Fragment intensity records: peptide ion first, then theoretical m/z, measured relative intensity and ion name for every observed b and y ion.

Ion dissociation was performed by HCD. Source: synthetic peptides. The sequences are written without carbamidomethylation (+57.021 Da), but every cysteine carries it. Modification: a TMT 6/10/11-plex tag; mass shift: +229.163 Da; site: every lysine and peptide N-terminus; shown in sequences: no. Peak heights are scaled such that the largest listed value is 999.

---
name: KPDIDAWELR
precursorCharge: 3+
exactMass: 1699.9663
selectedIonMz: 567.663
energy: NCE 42
Mz: [175.1190, 288.2030, 294.2177, 342.7441, 395.1981, 400.2575, 417.2456, 456.7996, 514.3130, 549.8316, 587.4281, 603.3250, 642.8713, 674.3621, 707.3926, 763.9346, 789.3890, 799.5078, 902.4730, 1017.5000, 1027.6188, 1098.6559, 1114.5527]
i: [809, 959, 240, 10, 10, 969, 50, 60, 999, 350, 140, 60, 70, 589, 50, 10, 80, 30, 220, 40, 70, 40, 220]
label: ["y1", "y2", "b1^2", "b2^2", "y6^2", "b3^2", "y3", "b4^2", "b5^2", "b6^2", "b1", "y4", "b7^2", "y5", "b8^2", "b9^2", "y6", "b3", "y7", "y8", "b5", "b6", "y9"]

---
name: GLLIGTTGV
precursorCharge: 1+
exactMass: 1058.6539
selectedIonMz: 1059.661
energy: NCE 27
Mz: [276.1554, 287.1917, 400.2757, 434.2245, 513.3598, 547.3086, 626.4438, 660.3926, 683.4653, 784.5130, 885.5607, 942.5822]
i: [10, 40, 250, 10, 699, 40, 999, 30, 280, 370, 330, 140]
label: ["y3", "b1", "b2", "y5", "b3", "y6", "b4", "y7", "b5", "b6", "b7", "b8"]

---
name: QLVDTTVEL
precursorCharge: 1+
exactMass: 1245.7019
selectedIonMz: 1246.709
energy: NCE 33
Mz: [358.2288, 471.3128, 570.3813, 685.4082, 786.4559, 887.5035, 986.5720, 1115.6146]
i: [629, 659, 500, 999, 340, 490, 230, 370]
label: ["b1", "b2", "b3", "b4", "b5", "b6", "b7", "b8"]

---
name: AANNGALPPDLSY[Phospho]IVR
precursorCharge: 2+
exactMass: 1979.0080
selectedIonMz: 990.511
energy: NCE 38
Mz: [175.1190, 274.1874, 301.2073, 372.2444, 387.2714, 486.2874, 570.2784, 600.3303, 630.3011, 657.3517, 717.3331, 728.3889, 830.4172, 841.4730, 938.5257, 945.4442, 1042.4969, 1139.5497, 1150.6053, 1252.6337, 1323.6708, 1380.6923, 1494.7352, 1608.7782, 1679.8153, 1805.9037]
i: [390, 80, 390, 250, 60, 220, 20, 190, 30, 300, 50, 999, 619, 909, 20, 140, 160, 699, 90, 90, 30, 70, 20, 30, 30, 20]
label: ["y1", "y2", "b1", "b2", "y3", "b3", "y9^2", "b4", "y4", "b5", "y5", "b6", "y6", "b7", "b8", "y7", "y8", "y9", "b10", "y10", "y11", "y12", "y13", "y14", "y15", "b15"]